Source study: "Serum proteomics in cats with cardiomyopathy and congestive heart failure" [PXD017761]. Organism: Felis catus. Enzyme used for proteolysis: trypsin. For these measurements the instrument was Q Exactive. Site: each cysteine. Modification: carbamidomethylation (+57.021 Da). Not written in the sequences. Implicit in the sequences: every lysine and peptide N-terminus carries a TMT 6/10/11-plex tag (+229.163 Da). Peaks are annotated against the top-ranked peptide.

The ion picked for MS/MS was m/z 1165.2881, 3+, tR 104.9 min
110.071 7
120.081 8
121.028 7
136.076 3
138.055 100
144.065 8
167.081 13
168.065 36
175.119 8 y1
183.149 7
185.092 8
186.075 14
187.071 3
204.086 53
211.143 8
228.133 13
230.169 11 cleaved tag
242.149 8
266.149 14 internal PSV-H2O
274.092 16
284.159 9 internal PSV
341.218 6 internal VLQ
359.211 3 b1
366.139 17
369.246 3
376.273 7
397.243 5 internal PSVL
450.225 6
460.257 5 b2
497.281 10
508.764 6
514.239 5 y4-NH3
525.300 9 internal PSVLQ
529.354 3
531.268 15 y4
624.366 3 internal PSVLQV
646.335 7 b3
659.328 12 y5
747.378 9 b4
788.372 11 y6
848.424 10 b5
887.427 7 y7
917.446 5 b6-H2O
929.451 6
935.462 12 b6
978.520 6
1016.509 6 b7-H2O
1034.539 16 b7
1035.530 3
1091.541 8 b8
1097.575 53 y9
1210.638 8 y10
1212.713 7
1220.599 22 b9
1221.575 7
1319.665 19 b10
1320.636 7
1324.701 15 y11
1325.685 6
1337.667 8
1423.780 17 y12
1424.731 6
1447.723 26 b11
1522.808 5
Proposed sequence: ETWTTSVGEVQPSVLQVVNLPLVEQPVCR
Confidence in the match: very strong
Calculated monoisotopic mass: 3492.8489 Da
Precursor mass error: -1.9 ppm
Share of listed intensity explained: 46%
Backbone bonds with an ion: 20 of 28
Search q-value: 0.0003
Protein's organism: Felis catus
Order taken from the database: P12-V17, P21-L22, P26-C28